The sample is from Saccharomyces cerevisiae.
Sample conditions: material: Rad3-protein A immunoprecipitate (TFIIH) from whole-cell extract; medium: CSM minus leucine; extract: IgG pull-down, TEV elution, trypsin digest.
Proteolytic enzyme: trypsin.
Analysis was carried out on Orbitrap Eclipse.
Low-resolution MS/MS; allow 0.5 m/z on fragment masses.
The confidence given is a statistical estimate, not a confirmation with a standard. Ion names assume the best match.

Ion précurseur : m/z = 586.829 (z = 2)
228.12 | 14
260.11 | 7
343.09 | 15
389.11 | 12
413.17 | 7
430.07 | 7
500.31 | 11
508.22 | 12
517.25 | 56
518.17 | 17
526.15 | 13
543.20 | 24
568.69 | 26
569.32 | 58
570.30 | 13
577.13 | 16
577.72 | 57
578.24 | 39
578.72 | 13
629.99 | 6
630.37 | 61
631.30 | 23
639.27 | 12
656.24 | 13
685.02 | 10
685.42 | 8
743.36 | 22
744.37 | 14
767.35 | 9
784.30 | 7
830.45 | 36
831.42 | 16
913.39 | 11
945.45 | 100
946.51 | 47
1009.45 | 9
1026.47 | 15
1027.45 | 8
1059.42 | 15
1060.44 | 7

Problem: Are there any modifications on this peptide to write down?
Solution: No, there is none to report.

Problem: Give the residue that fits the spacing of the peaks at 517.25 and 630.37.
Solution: The match is leucine or isoleucine (L/I): gap 113.12, residue mass 113.08.

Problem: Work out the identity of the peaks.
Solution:
- y2 +LK, 260.11
- y3 +E, 389.11
- y4 +Q, 517.25
- y5 +I, 630.37
- y6 +L, 743.36
- y7 +S, 830.45
- y8 +D, 945.45
- y9 +N, 1059.42
- b2 +LN, 228.12
- b3 +D, 343.09
- b4 +S, 430.07
- b5 +L, 543.20
- b6 +I, 656.24
- b7 +Q, 784.30
- b8 +E, 913.39
- b9 +L, 1026.47
- b4-NH3, 413.17
- b5-NH3, 526.15
- b6-NH3, 639.27
- b7-NH3, 767.35
- b9-NH3, 1009.45
- precursor-H2O^2, 577.72
- y4 13C, 518.17
- y5 13C, 631.30
- y7 13C, 831.42
- y8 13C, 946.51
- b9 13C, 1027.45
- y9 13C, 1060.44

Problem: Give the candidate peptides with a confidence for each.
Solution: LNDSLIQELK
Probability correct: 99%

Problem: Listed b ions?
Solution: b2, b3, b4, b5, b6, b7, b8 and b9.